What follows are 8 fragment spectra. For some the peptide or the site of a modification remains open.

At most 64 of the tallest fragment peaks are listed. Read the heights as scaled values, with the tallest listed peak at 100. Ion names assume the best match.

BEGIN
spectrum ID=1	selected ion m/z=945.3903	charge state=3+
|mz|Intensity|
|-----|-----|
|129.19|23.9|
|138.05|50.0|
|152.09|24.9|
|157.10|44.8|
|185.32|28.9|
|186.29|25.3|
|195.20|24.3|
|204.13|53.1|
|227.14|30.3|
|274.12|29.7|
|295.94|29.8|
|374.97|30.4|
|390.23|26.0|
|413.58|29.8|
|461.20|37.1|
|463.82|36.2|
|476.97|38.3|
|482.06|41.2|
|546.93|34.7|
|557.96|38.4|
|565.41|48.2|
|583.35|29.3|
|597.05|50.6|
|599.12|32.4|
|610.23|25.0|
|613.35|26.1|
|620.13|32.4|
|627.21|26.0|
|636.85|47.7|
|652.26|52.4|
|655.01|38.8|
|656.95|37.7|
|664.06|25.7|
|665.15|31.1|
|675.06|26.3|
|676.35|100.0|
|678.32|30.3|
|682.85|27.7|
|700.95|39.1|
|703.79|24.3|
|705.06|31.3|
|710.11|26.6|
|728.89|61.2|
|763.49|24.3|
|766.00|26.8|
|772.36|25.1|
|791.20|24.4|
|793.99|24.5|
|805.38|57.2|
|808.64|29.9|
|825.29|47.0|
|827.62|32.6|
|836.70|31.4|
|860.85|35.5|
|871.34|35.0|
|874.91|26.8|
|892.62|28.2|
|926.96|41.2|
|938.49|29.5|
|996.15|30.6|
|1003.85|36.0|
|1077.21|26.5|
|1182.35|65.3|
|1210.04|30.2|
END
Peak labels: none made
Match: none found
Precursor neutral mass: 2833.149 Da

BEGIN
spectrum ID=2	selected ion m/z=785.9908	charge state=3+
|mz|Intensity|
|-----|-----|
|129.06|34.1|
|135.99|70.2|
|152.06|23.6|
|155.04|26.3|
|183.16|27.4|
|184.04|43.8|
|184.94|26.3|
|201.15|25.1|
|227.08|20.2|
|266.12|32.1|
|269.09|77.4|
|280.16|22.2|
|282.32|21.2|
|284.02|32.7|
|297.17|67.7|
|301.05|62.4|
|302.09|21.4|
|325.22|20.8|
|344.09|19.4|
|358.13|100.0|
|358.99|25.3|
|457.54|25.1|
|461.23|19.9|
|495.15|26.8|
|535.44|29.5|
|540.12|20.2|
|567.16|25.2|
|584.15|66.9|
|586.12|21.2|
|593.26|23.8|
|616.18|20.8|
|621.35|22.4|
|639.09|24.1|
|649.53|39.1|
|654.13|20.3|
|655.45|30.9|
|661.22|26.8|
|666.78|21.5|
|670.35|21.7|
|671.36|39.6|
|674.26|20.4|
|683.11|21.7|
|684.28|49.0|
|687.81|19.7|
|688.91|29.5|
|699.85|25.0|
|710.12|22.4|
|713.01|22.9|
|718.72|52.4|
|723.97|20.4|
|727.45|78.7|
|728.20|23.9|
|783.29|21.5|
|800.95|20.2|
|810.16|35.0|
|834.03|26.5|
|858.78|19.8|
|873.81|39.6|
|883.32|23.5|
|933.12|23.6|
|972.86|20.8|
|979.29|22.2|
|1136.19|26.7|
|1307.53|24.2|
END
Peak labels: none made
Match: unassigned
Precursor neutral mass: 2354.951 Da

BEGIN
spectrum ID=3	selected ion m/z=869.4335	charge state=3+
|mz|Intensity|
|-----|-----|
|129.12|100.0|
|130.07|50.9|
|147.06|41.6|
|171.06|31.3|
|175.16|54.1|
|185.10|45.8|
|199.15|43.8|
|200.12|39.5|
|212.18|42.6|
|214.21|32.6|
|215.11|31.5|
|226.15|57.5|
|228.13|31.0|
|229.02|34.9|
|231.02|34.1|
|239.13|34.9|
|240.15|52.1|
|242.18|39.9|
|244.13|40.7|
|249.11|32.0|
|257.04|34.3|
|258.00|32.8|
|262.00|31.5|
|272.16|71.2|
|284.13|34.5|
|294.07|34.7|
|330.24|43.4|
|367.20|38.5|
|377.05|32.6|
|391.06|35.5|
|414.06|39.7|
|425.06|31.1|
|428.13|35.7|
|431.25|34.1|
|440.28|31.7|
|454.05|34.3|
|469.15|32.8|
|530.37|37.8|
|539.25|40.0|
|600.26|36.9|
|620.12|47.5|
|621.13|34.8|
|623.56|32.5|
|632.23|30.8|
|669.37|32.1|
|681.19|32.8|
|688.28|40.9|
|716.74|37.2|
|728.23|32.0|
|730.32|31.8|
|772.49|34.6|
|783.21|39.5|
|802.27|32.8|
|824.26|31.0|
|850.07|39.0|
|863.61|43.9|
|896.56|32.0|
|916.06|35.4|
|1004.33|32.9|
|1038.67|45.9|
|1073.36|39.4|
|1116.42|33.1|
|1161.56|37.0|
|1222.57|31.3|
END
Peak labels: none made
Match: no confident match
Precursor neutral mass: 2605.279 Da

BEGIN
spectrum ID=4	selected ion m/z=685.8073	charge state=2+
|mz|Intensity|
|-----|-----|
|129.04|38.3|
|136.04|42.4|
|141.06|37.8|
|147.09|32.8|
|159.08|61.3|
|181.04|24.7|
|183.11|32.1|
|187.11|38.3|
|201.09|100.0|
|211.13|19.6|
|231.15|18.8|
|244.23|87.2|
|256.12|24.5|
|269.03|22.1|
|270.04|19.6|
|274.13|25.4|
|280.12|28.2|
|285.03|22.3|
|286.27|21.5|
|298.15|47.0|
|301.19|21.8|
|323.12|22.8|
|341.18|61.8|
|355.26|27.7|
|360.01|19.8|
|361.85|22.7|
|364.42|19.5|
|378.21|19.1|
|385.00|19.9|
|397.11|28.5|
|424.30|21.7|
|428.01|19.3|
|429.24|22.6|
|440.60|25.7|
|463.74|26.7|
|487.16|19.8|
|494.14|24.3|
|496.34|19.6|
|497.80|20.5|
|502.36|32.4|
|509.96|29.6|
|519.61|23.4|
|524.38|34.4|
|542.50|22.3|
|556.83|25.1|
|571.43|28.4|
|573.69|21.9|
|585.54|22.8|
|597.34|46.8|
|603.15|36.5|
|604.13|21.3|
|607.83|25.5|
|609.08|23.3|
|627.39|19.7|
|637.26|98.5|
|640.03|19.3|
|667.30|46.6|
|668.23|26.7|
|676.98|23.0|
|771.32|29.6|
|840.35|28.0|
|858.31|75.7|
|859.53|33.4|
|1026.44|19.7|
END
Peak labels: 147.09: y1, 244.23: y2, 603.15: y5, 129.04: y1-18, 355.26: y3-18, 858.31: y8-98, 211.13: b2-18, 298.15: b3-18, 571.43: b6-98, 201.09: a2, 502.36: y4 or b5, 771.32: y7-98 or b8-98, 637.26: prec-98^2+, 676.98: prec-18^2+
Match: EVSVSS[Phospho]VTEEPK (confidence 0.60) or EVSVS[Phospho]SVTEEPK (confidence 0.20) or EVS[Phospho]VSSVTEEPK (confidence 0.15)
Too few site-determining ions to place the modification firmly.
Precursor neutral mass: 1369.600 Da

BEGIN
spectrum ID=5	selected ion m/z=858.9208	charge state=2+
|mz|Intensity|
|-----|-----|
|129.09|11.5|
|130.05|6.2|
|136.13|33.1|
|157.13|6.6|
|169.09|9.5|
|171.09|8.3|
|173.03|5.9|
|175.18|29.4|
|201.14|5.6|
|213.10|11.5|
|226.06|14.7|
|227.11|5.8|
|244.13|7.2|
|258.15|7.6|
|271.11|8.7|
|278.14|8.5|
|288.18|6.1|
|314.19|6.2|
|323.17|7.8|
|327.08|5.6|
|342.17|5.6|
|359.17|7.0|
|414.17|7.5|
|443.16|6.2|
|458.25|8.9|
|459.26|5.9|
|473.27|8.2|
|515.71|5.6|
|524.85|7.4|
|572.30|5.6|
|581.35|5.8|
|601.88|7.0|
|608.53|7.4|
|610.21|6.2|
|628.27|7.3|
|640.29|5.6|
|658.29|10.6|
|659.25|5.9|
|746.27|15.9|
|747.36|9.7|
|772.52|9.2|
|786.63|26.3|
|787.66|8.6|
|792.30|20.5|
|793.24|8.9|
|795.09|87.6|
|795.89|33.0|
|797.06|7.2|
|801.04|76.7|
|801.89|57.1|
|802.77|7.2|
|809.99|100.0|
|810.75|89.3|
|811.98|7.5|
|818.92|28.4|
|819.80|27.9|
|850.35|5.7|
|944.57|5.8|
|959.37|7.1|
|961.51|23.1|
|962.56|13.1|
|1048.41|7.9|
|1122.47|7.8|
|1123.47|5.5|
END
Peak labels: 175.18: y1, 288.18: y2, 458.25: y4, 961.51: y8, 258.15: b2, 157.13: y1-18, 271.11: y2-17, 944.57: y8-17, 327.08: b3-98, 414.17: b4-98, 658.29: b6-98, 443.16: b8-98^2+, 1048.41: b9-98, 524.85: b9-98^2+, 581.35: b10-98^2+, 129.09: a1, 809.99: prec-98^2+, 136.13: imm Y, 659.25: b6-98 isotope, 962.56: y8 isotope
Match: RTS[Phospho]SEDNLYLAVLR (confidence 0.50) or RTSS[Phospho]EDNLYLAVLR (confidence 0.40)
Too few site-determining ions to place the modification firmly.
Precursor neutral mass: 1715.827 Da

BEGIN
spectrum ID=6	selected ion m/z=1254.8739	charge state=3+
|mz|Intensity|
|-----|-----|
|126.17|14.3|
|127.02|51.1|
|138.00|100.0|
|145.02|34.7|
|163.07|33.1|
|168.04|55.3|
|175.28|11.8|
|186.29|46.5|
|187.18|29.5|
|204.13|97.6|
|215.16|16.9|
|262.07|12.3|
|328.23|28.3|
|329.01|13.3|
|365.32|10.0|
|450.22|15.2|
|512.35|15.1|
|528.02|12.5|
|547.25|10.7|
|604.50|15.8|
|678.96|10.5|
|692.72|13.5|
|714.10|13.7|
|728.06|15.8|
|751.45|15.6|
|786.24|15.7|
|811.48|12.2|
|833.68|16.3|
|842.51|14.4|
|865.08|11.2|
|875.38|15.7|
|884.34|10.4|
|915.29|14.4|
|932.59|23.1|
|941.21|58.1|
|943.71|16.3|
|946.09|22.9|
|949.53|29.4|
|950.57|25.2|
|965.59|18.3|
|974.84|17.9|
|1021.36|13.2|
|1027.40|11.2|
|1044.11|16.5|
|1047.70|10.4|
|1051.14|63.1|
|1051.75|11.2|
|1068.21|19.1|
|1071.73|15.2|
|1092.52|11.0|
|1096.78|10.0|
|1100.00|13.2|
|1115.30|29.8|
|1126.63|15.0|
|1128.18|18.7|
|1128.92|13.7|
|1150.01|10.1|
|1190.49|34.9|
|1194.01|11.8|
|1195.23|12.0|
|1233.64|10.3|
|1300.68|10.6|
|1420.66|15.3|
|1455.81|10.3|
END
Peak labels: none made
Match: unknown
Precursor neutral mass: 3761.600 Da

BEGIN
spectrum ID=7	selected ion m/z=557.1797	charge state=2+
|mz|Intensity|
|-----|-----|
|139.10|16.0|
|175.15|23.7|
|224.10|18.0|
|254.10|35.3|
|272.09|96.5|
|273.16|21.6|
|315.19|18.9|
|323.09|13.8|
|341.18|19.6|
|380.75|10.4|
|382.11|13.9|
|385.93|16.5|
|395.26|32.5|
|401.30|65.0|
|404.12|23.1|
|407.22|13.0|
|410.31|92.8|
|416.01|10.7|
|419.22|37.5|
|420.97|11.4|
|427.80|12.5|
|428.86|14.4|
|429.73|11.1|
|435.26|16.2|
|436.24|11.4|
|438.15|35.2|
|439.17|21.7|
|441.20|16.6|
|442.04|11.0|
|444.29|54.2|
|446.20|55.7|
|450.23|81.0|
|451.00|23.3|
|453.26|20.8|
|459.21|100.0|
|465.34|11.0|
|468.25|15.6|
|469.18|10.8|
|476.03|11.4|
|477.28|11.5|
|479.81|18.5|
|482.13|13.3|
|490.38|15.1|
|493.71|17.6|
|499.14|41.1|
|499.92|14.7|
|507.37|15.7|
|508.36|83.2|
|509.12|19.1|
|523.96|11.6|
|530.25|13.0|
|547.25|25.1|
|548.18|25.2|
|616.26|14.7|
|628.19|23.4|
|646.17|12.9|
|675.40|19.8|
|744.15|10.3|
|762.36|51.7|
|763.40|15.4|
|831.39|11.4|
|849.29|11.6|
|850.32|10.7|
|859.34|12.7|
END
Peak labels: 175.15: y1, 272.09: y2, 859.34: y6, 675.40: b5, 254.10: y2-18, 341.18: y3-98, 438.15: y4-98, 744.15: b6-98, 508.36: prec-98^2+, 548.18: prec-18^2+
Match: SS[Phospho]RS[Phospho]PS[Phospho]PR (confidence 0.55) or S[Phospho]SRS[Phospho]PS[Phospho]PR (confidence 0.35)
Too few site-determining ions to place the modification firmly.
Precursor neutral mass: 1112.345 Da

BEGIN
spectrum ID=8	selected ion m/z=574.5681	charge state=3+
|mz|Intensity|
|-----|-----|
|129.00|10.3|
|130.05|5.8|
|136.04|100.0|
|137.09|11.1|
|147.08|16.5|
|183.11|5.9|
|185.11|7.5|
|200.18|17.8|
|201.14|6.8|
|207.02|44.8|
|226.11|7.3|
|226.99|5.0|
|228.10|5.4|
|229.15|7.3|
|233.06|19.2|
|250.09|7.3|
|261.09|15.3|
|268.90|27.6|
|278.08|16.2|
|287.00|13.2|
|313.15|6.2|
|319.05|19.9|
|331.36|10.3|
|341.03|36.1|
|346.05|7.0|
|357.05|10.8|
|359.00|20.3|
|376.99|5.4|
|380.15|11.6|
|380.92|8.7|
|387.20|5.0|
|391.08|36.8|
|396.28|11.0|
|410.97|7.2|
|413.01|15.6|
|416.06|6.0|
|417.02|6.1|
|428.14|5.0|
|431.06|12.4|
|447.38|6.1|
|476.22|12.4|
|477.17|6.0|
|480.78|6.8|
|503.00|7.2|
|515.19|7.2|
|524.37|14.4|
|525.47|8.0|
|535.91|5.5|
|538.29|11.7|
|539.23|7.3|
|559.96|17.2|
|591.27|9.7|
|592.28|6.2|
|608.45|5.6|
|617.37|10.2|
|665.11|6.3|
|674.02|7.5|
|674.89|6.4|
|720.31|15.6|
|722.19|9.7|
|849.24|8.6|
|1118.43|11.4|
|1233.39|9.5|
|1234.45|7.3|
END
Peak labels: 147.08: y1, 476.22: y4, 591.27: y5, 720.31: y6, 849.24: y7, 278.08: b2, 391.08: b3, 480.78: y8-18^2+, 524.37: y9-98^2+, 1118.43: y10-98, 559.96: y10-98^2+, 1233.39: y11-98, 617.37: y11-98^2+, 674.02: y12-98^2+, 261.09: b2-17, 428.14: b7-18^2+, 250.09: a2, 136.04: imm Y, 1234.45: y11-98 isotope
Match: YNLDAS[Phospho]EEEDSNKK (confidence 0.98)
Share of listed intensity explained: 40%
Precursor neutral mass: 1720.682 Da
Stretches of unproven order: Y1-N2, D4-E7, S11-K13

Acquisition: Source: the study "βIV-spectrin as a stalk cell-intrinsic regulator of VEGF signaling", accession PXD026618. The sample under study is from Mus musculus. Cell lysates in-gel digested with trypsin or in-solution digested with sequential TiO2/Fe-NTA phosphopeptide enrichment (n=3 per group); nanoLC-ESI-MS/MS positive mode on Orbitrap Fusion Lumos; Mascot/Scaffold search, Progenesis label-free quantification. The mass spectrometer was Orbitrap Fusion Lumos. MS2 resolution: low (0.5 m/z tolerance).